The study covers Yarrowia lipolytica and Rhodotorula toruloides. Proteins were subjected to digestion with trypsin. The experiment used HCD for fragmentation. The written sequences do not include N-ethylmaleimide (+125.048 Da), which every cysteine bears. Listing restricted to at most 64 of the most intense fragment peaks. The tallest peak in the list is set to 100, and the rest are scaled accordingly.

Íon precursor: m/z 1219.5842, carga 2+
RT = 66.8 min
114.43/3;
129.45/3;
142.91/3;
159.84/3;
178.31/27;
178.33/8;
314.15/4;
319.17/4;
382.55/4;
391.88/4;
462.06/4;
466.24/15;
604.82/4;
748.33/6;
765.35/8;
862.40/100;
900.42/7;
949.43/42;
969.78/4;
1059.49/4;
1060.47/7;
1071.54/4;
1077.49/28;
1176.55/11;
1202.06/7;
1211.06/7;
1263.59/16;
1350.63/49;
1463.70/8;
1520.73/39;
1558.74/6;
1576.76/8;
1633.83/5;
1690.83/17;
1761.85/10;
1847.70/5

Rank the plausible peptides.
1. MSLSSGNAGLGISSVQSPPSDFGSR, probability 99%

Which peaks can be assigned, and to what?
b3-H2O = 314.15 | y3 = 319.17 | y4 = 466.24 | b8 = 748.33 | y7 = 765.35 | y8 = 862.40 | b10-H2O = 900.42 | y9 = 949.43 | y10-H2O = 1059.49 | y10-NH3 = 1060.47 | y10 = 1077.49 | y11 = 1176.55 | parent-NH3^2 = 1211.06 | y12 = 1263.59 | y13 = 1350.63 | y14 = 1463.70 | y15 = 1520.73 | b17-H2O = 1558.74 | b17 = 1576.76 | y16 = 1633.83 | y17 = 1690.83 | y18 = 1761.85

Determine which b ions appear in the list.
b8 and b17.

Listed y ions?
y3, y4, y7, y8, y9, y10, y11, y12, y13, y14, y15, y16, y17 and y18.

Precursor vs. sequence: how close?
m/z (calc) = 1219.5845; error = -0.2 ppm.